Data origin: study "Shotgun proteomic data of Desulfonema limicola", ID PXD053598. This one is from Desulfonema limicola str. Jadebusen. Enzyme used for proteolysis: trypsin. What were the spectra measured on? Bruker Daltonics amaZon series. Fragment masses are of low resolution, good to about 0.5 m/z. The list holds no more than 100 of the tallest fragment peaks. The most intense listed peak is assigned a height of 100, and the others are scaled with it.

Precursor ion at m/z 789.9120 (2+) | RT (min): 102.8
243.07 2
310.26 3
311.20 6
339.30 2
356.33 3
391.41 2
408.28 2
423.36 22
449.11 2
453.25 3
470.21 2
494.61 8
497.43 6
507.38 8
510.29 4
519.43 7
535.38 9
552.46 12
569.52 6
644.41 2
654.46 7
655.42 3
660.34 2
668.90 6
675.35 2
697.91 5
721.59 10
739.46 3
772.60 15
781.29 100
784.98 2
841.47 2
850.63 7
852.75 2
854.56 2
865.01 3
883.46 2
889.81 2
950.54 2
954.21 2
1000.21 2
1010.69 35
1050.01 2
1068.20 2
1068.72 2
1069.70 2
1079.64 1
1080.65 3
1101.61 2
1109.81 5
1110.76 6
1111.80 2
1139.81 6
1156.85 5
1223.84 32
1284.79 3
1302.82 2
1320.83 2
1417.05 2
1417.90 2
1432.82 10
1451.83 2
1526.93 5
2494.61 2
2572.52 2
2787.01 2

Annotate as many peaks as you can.
b4-17 339.30
b4 356.33
y3 423.36
b5-17 453.25
y4 494.61
b6-17 552.46
b6 569.52
y11^2 668.90
y6 721.59
precursor-18^2 781.29
y7 850.63
y8 1010.69
y9 1109.81
b11-17 1139.81
b11 1156.85
y10 1223.84
b12-17 1302.82
b13 1432.82

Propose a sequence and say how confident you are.
ANGINVC(cam)ENLAYLK - 99%

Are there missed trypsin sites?
No missed sites.

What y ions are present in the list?
y3, y4, y6, y7, y8, y9, y10 and y11.

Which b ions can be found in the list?
b4, b6, b11 and b13.

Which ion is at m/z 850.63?
m/z 850.63 corresponds to y7, i.e. the last 7 residues (ENLAYLK), charge 1+.